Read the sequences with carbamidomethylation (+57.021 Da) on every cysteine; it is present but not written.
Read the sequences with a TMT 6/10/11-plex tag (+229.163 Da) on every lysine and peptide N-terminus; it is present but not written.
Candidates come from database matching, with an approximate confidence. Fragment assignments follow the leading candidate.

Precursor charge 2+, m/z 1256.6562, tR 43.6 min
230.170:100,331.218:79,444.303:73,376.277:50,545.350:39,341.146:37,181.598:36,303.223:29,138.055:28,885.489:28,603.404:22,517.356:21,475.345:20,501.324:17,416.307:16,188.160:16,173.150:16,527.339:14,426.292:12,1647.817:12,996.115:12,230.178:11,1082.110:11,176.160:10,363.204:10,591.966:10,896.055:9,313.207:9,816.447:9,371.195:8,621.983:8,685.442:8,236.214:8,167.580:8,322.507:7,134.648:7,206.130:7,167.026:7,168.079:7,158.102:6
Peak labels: 376.277 (y1 +K), 475.345 (y2 +V), 603.404 (y3 +Q), 331.218 (b1 +T), 444.303 (b2 +L), 545.350 (b3 +T), 885.489 (b7), 426.292 (b2-H2O), 527.339 (b3-H2O), 303.223 (a1), 416.307 (a2), 517.356 (a3), 341.146 (internal PAGD), 371.195 (internal LQE), 230.170 (whole tag)
Candidates:
- TLTPAGDLQETFSGM(ox)DQVK, probability 90%
Mods: oxidation on M15
Theoretical neutral mass: 2511.2933 Da
Precursor error: +1.8 ppm
Matched intensity: 66%
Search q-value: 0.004
From protein: Presequence protease, mitochondrial (Pitrm1, A0A0G2K6D5)
Location: 728-746
Protein's organism: Rattus norvegicus
Observed mass: 2511.298 Da
Order taken from the database: P4-D7, L8-D16

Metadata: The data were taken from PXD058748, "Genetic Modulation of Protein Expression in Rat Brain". The sample comes from Rattus norvegicus. The protease used was trypsin. MS2 spectra: HCD, acquired on Orbitrap Fusion.